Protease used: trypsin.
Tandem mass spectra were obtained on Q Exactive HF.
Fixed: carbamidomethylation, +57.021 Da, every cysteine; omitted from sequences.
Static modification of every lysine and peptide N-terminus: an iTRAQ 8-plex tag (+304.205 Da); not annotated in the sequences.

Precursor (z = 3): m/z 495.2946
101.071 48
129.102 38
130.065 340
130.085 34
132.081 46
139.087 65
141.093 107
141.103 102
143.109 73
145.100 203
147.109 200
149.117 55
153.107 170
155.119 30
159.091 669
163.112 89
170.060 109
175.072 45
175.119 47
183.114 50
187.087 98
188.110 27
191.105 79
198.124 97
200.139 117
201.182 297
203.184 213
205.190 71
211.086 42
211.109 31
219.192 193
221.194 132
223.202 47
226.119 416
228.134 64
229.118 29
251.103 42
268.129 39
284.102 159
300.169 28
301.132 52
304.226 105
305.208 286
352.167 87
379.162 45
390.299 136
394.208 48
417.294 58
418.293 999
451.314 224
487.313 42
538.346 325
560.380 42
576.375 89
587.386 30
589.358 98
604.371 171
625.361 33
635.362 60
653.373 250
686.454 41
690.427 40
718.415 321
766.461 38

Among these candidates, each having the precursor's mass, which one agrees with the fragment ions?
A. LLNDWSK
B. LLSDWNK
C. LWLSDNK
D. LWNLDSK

(D)
b and y ions with a match: 3 for A, 2 for B, 3 for C and 7 for D.

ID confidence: 0.99
What each peak is:
451.314 y1
538.346 y2
653.373 y3
766.461 y4
418.293 b1
604.371 b2
718.415 b3
635.362 y3-H2O
390.299 a1
576.375 a2
159.091 Imm-W
305.208 intact tag